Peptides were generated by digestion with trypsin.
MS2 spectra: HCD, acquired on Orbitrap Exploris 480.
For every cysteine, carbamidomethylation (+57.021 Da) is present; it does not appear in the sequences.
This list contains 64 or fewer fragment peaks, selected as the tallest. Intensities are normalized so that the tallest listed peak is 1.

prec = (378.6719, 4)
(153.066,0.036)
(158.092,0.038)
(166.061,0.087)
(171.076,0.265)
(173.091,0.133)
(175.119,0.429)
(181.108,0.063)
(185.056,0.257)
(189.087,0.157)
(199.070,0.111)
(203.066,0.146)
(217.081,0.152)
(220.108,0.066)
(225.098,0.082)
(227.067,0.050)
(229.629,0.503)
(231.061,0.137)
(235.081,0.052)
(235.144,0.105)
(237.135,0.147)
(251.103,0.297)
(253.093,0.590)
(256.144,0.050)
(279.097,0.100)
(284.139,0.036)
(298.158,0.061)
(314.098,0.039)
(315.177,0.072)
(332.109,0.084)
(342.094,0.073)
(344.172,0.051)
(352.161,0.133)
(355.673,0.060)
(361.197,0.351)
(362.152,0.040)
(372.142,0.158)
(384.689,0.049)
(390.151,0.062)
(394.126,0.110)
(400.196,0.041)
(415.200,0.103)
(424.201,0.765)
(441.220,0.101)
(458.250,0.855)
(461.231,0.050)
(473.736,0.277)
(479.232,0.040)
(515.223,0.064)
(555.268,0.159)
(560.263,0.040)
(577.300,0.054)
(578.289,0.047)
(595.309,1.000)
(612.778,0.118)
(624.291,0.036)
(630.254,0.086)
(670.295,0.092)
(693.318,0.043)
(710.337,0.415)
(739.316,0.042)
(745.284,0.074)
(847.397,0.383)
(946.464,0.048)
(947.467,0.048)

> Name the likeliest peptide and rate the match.
ATDDYVHDHPWR [0.99]

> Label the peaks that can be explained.
y1-NH3 = 158.092, b2 = 173.091, y1 = 175.119, int(TD-CO) = 189.087, int(TD-H2O) = 199.070, int(DD-CO) = 203.066, int(TD) = 217.081, int(HD-CO) = 225.098, y3^2+ = 229.629, int(DD) = 231.061, int(VH) = 237.135, int(DY-CO) = 251.103, int(HD) = 253.093, int(PW-CO) = 256.144, int(DY) = 279.097, int(PW) = 284.139, y4^2+ = 298.158, int(TDD-H2O) = 314.098, int(TDD) = 332.109, y2-NH3 = 344.172, int(VHD) = 352.161, y5^2+ = 355.673, y2 = 361.197, int(HDH) = 390.151, int(DDY) = 394.126, int(YVH) = 400.196, y6-H2O^2+ = 415.200, y6^2+ = 424.201, y3-NH3 = 441.220, y3 = 458.250, y7^2+ = 473.736, int(DYVH) = 515.223, y8^2+ = 555.268, y4-H2O = 577.300, y4-NH3 = 578.289, y4 = 595.309, y9^2+ = 612.778, y10^2+ = 670.295, y5 = 710.337, y6 = 847.397, y7 = 946.464, y7 M+1 = 947.467

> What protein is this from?
DUF883 domain-containing protein (elaB, Q1LJZ6), residues 61 to 72.